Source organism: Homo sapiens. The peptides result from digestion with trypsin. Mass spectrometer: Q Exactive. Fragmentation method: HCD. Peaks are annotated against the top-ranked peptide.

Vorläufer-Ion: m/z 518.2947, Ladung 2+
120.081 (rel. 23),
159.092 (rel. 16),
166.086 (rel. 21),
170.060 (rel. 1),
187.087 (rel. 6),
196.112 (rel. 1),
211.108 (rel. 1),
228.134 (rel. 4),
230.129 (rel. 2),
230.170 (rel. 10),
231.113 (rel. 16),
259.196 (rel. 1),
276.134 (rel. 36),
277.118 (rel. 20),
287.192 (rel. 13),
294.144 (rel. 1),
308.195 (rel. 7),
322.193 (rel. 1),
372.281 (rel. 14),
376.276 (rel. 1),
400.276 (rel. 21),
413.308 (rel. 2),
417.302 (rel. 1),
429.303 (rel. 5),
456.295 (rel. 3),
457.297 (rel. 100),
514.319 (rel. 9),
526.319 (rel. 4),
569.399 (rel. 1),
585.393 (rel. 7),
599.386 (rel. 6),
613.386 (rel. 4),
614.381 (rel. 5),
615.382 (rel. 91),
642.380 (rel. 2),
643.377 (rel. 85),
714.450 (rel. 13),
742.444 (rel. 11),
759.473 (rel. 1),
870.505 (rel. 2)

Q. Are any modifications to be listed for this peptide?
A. Yes. What should be reported: a TMT 6/10/11-plex tag on the N-terminus.

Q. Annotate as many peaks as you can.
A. 166.09 is y1 +F, 294.14 is y2 +Q, 287.19 is b1 +(+229.16)-G, 400.28 is b2 +L, 457.30 is b3 +G, 643.38 is b4 +W, 742.44 is b5 +V, 870.51 is b6 +Q, 276.13 is y2-H2O, 277.12 is y2-NH3, 259.20 is a1, 372.28 is a2, 429.30 is a3, 615.38 is a4, 714.45 is a5, 228.13 is int. VQ, 120.08 is immonium F, 159.09 is immonium W, 230.17 is cleaved tag

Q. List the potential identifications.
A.
1. (+229.16)-GLGWVQF (0.99)

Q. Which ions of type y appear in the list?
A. y1 and y2.

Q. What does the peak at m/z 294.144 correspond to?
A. m/z 294.144 corresponds to y2, i.e. the last 2 residues (QF), charge 1+.